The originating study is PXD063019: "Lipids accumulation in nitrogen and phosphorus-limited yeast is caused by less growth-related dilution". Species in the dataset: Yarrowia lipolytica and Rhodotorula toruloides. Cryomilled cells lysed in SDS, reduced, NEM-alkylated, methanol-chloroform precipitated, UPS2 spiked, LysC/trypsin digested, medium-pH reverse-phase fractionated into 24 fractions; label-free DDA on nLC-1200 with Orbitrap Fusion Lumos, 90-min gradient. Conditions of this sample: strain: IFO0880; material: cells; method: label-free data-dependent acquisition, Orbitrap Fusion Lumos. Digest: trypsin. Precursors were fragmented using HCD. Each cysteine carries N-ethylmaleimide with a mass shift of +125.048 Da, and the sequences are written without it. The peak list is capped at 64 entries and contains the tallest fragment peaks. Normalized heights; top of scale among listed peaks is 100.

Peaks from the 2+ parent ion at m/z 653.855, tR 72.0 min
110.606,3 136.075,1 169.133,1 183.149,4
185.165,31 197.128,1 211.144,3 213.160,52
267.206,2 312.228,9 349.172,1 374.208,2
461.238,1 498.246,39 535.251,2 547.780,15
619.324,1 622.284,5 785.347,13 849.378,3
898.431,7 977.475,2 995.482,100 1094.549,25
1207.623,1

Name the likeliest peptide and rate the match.
1) VIVPLYSWSDK | 99%

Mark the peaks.
y8 at 995.482, b2 at 213.160, y8 2+ at 498.246, a2 at 185.165, y9 at 1094.549, y9 2+ at 547.780, y6 at 785.347, b3 at 312.228, y7 at 898.431, y5 at 622.284, internal PL-CO at 183.149, internal PL at 211.144, y8-H2O at 977.475, y4 at 535.251, internal PLY at 374.208, internal PLYS at 461.238, Y immonium at 136.075, y3 at 349.172, internal VP at 197.128, internal VP-CO at 169.133

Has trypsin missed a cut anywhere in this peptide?
None present.

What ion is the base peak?
m/z 995.482 is due to y8, that is, the last 8 residues (PLYSWSDK), charge 1+.

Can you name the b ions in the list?
b2 and b3.